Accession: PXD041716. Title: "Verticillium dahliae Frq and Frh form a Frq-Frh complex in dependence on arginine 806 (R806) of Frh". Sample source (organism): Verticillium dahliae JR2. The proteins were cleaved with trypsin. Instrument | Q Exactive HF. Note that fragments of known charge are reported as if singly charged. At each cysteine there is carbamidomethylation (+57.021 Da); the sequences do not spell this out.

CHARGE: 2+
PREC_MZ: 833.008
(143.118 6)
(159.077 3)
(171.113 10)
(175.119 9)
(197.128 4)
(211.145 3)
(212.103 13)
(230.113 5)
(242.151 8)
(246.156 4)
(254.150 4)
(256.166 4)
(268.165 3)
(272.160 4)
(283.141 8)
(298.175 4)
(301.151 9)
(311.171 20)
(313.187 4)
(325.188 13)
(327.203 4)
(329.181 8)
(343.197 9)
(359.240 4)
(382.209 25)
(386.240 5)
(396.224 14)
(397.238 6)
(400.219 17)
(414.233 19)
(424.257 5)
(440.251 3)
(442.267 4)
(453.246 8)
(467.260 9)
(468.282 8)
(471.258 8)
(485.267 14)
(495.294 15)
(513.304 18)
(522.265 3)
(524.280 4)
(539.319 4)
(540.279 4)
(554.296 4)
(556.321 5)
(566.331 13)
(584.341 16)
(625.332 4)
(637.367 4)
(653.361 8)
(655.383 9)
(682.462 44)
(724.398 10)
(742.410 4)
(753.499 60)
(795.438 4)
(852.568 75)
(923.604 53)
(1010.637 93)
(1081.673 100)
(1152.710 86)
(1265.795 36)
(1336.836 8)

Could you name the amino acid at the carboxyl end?
Arginine (R)

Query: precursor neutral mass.
Neutral mass: 1664.001 Da; formula: (m/z − 1.00728) × 2.

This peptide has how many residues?
Its length is 18 residues.

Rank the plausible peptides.
- AVASALAASAVAPLLLAR (99%)

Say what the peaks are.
{"143.118": "a2", "159.077": "internal AS", "171.113": "b2", "175.119": "y1", "211.145": "internal PL", "212.103": "internal ASA-H2O", "230.113": "internal ASA", "242.151": "b3", "246.156": "y2", "254.150": "internal SAL-H2O", "256.166": "internal ALA", "268.165": "internal VAP", "272.160": "internal SAL", "301.151": "internal AASA", "311.171": "b4-H2O", "327.203": "internal ALAA", "329.181": "b4", "343.197": "internal ASAL", "359.240": "y3", "382.209": "b5-H2O", "400.219": "b5", "495.294": "b6-H2O", "513.304": "b6", "566.331": "b7-H2O", "584.341": "b7", "637.367": "b8-H2O", "655.383": "b8", "682.462": "y6", "724.398": "b9-H2O", "742.410": "b9", "753.499": "y7", "795.438": "b10-H2O", "852.568": "y8", "923.604": "y9", "1010.637": "y10", "1081.673": "y11", "1152.710": "y12", "1265.795": "y13", "1336.836": "y14"}

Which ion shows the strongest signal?
The signal at m/z 1081.673 corresponds to y11, namely the last 11 residues (ASAVAPLLLAR), charge 1+.

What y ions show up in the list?
y1, y2, y3, y6, y7, y8, y9, y10, y11, y12, y13 and y14.

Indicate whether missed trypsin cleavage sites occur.
Count: 0.

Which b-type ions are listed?
b2, b3, b4, b5, b6, b7, b8 and b9.